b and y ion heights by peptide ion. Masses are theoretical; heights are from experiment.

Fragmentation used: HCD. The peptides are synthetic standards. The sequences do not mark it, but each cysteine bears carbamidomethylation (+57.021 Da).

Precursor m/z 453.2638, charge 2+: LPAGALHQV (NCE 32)
118.086 20 y1
211.144 150 b2
246.145 120 y2
282.181 30 b3
330.695 20 b7²⁺
339.203 60 b4
383.204 340 y3
394.724 30 b8²⁺
396.722 999 y8²⁺
410.240 130 b5
496.288 80 y4
523.324 20 b6
567.325 40 y5
624.346 460 y6
660.383 60 b7
695.383 699 y7
792.436 250 y8

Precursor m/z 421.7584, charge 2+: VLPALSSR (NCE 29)
175.119 40 y1
213.160 130 b2
262.151 10 y2
315.682 999 y6²⁺
349.183 100 y3
372.224 10 y7²⁺
462.267 360 y4
533.304 380 y5
630.357 879 y6
743.441 20 y7

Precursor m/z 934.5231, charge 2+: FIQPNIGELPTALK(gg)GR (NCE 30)
232.140 70 y2
261.160 180 b2
389.218 300 b3
474.278 80 y3
587.362 50 y4
600.314 40 b5
658.399 70 y5
713.398 90 b6
740.418 829 y13²⁺
804.447 40 y14²⁺
856.500 999 y7
969.584 290 y8
1098.627 150 y9
1155.648 839 y10
1268.732 160 y11
1382.775 80 y12
1479.828 749 y13

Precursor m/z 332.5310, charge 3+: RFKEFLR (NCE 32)
175.119 979 y1
218.139 30 y3²⁺
281.161 150 b4²⁺
288.203 639 y2
304.177 589 b2
432.272 370 b3
435.271 999 y3
561.314 50 b4
564.314 380 y4

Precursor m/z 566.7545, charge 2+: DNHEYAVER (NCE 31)
175.119 190 y1
230.077 40 b2
304.162 60 y2
367.136 290 b3
403.230 70 y3
452.220 999 y7²⁺
474.267 200 y4
496.179 210 b4
509.241 300 y8²⁺
637.330 589 y5
659.242 50 b5
730.279 50 b6
766.373 549 y6
829.348 20 b7
903.432 90 y7
958.390 20 b8

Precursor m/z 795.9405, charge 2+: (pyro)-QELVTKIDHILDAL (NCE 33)
132.102 110 y1
318.166 230 y3
354.166 360 b3
431.250 310 y4
453.234 190 b4
524.277 999 b9²⁺
554.282 160 b5
580.819 210 b10²⁺
637.361 60 b11²⁺
681.393 70 y6
694.875 350 b12²⁺
730.393 100 b13²⁺
795.461 120 b7
909.504 60 y8
910.488 430 b8
1037.599 100 y9
1047.547 659 b9
1138.647 110 y10
1160.631 270 b10
1273.715 90 b11

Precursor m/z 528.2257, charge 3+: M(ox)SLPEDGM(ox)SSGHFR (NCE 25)
235.075 110 b2
302.154 20 y5²⁺
348.159 170 b3
447.698 20 y8²⁺
505.211 30 y9²⁺
569.733 30 y10²⁺
603.300 20 y5
618.259 999 y11²⁺
674.801 110 y12²⁺
690.332 40 y6
718.317 30 y13²⁺
746.303 10 b7
894.389 10 y8
1009.416 20 y9